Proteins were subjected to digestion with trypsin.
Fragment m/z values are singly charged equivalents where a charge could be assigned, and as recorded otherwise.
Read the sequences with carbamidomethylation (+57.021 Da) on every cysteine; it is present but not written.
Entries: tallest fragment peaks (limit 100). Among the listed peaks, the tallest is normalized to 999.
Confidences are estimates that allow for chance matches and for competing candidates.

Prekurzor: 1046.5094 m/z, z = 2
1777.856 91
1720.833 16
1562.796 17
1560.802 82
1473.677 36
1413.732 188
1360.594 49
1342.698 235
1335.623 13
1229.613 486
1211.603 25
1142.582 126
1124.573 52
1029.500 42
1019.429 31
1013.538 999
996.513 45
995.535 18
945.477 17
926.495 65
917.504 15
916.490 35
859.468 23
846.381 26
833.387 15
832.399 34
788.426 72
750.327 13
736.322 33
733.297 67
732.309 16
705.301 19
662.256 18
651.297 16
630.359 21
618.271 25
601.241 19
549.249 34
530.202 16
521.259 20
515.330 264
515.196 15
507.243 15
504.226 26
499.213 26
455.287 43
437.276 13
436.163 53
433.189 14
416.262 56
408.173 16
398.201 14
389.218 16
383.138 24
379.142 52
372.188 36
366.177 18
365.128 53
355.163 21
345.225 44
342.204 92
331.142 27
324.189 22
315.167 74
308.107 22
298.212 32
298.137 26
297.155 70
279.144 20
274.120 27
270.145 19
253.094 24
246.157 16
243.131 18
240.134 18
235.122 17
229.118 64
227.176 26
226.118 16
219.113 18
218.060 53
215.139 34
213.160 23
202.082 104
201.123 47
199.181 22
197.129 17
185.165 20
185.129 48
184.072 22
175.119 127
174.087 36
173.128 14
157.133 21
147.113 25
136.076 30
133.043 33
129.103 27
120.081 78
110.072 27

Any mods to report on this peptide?
No, none.

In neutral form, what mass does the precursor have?
Applying (m/z − 1.00728) × 2 yields 2091.004 Da.

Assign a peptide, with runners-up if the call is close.
- NSIGCFALSEPGAGTDVAGIR	0.99

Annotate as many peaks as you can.
1013.54 y11, 1229.61 y13, 515.33 y5, 1342.70 y14, 1413.73 y15, 175.12 y1, 1142.58 y12, 202.08 b2, 1777.86 y18, 1560.80 y16, 120.08 immonium F, 315.17 b3, 788.43 y8, 297.16 b3-H2O, 733.30 b7-NH3, 416.26 y4, 218.06 internal GC, 365.13 internal GCF, 436.16 internal GCFA, 1124.57 y12-H2O, 379.14 internal CFA, 185.13 internal AL, 201.12 internal SI, 996.51 y11-NH3, 345.23 y3, 372.19 b4, 174.09 a2, 916.49 y10, 133.04 immonium C(cam), 331.14 internal IGC, 298.14 b3-NH3, 499.21 internal PGAGTD, 846.38 b8-NH3, 1211.60 y13-H2O, 859.47 y9, 308.11 internal CF, 184.07 b2-H2O, 157.13 internal AL-CO, 630.36 y6, 355.16 b4-NH3, 219.11 internal FA, 995.54 y11-H2O, 662.26 b6-NH3, 226.12 internal PGA, 1720.83 y17, 732.31 b7-H2O, 515.20 b5-NH3, 173.13 internal SI-CO, 750.33 b7